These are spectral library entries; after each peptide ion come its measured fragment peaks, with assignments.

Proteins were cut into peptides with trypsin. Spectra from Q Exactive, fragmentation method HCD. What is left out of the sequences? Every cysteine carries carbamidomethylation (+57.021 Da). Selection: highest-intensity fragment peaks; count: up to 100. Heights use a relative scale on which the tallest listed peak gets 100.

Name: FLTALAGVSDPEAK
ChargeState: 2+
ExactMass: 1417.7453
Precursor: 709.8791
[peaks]
101.071; 5
102.055; 6 (immonium E)
103.054; 3
110.071; 15
120.080; 86 (immonium F)
129.102; 20 (y1-H2O)
130.064; 5
130.086; 11 (y1-NH3)
136.075; 20
145.096; 10 (int TA-CO)
147.112; 20 (y1)
155.081; 4 (int TA-H2O)
155.117; 3
157.097; 5 (int GV)
157.133; 5 (int AL-CO)
169.096; 9 (int VS-H2O)
169.133; 3
171.112; 3
173.091; 20 (int TA)
173.128; 6
175.118; 8
183.112; 5
183.150; 3
185.091; 4 (int DP-CO)
185.127; 9 (int AL)
185.164; 4
187.107; 9 (int VS)
187.143; 5 (int LT-CO)
189.086; 4
197.128; 8 (int LT-H2O)
199.107; 6 (int PE-CO)
200.138; 8 (y2-H2O)
201.122; 12 (y2-NH3)
207.111; 6
213.086; 6 (int DP)
215.102; 19
215.137; 10 (int LT)
217.080; 3
218.149; 32 (y2)
219.112; 5
223.155; 4
226.117; 5
227.101; 17 (int PE)
228.134; 5 (int AGV)
230.113; 5
233.164; 65 (a2)
241.154; 6
242.148; 4 (int LAG)
245.075; 6
249.104; 4
256.163; 4 (int ALA)
260.195; 4
261.158; 41 (b2)
268.164; 16 (int LTA-H2O)
277.118; 4
286.174; 24 (int LTA)
298.138; 15 (int PEA)
328.111; 9
329.180; 7 (y3-H2O)
329.217; 4
332.195; 6
339.201; 5
344.151; 3
344.195; 29 (b3-H2O)
346.122; 5
357.213; 3 (int TALA)
361.243; 4
362.207; 11 (b3)
370.206; 3
381.248; 3
387.235; 7
388.221; 5
405.246; 3 (a4)
409.171; 3
412.253; 3
415.231; 18 (b4-H2O)
426.236; 8 (y4-H2O)
427.180; 10
432.277; 5
433.239; 15 (b4)
444.243; 100 (y4)
486.270; 8
500.195; 4
501.305; 4
528.316; 5 (b5-H2O)
533.332; 3
559.266; 6 (y5)
599.349; 5 (b6-H2O)
646.298; 17 (y6)
646.411; 6
656.280; 6
745.364; 7 (y7)
802.389; 49 (y8)
873.425; 44 (y9)
875.510; 16
974.577; 4
986.509; 13 (y10)
1057.532; 6 (y11)
1058.552; 3
1158.580; 8 (y12)
Confidence in the match: very high, 99%